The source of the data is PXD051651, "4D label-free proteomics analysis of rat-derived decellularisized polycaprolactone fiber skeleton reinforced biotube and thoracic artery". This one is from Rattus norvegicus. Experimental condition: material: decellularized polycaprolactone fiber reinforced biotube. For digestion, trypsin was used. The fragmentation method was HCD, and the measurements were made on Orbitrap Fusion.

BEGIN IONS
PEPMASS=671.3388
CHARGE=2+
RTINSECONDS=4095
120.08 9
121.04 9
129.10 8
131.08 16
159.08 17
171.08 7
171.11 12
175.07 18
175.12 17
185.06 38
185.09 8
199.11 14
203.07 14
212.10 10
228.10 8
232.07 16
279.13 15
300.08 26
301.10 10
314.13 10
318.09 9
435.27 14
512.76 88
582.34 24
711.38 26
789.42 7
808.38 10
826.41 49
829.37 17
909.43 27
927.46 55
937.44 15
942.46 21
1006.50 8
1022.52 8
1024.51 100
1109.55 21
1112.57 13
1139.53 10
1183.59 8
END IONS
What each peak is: 829.37 -> y6, 942.46 -> y7, 1183.59 -> y10, 159.08 -> b2, 129.10 -> y1-18, 212.10 -> b3-18, 131.08 -> a2, 120.08 -> Imm-F
Proposed sequence: SAAGLLDQFYEK 85%; else other 15%
Formula: C61H92N14O20
Monoisotopic mass: 1340.6612 Da
Precursor error: +1.4 ppm
From protein: Sushi repeat-containing protein SRPX2 (Srpx2, B5DF94)
Residues: 331-342
Taxon: Rattus norvegicus
Observed mass: 1340.663 Da
Specificity: one end was not made by the enzyme
Order not fixed by the main ion series: S1-A2, A3-L5, D7-K12